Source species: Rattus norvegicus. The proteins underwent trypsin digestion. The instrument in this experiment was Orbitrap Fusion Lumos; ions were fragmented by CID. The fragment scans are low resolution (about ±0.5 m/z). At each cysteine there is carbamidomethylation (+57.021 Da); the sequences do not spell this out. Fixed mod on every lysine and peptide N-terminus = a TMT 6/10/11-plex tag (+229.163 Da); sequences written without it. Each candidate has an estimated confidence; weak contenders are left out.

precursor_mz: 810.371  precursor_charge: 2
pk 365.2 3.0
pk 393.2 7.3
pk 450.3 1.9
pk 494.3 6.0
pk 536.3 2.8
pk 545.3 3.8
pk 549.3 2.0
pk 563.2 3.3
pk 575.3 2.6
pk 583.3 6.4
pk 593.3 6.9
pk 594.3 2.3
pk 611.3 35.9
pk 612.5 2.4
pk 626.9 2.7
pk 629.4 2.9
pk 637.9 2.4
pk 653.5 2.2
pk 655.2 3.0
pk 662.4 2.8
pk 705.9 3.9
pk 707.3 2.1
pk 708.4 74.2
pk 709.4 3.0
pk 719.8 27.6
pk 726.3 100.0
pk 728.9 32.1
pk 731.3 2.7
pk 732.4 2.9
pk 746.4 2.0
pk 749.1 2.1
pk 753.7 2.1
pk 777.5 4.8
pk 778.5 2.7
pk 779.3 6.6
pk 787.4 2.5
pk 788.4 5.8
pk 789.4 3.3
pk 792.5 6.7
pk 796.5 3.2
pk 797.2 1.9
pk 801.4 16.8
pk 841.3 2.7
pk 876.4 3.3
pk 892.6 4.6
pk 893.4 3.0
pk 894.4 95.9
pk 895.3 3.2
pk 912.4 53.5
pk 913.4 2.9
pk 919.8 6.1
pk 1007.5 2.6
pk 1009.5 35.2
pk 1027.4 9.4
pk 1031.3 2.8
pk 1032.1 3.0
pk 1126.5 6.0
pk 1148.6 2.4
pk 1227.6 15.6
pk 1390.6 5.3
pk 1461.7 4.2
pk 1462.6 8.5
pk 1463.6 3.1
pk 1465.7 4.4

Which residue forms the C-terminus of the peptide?
Tyrosine (Y)

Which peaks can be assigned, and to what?
y6 726.3, b6 894.4, b4 708.4, y8 912.4, y5 611.3, b7 1009.5, b11++ 719.8, prec-H2O++ 801.4, y11 1227.6, y9 1027.4, b1 393.2, b3 593.3, b5 779.3, y10 1126.5, b2 494.3, b6-H2O 876.4, b4 isotope 709.4, a1 365.2, y8 isotope 913.4, y7 841.3, b3-H2O 575.3, y5 isotope 612.5, b8-NH3 1148.6

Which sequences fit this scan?
YTVDADDRSGEY
Confidence: 0.99

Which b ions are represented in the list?
b1, b2, b3, b4, b5, b6, b7 and b11.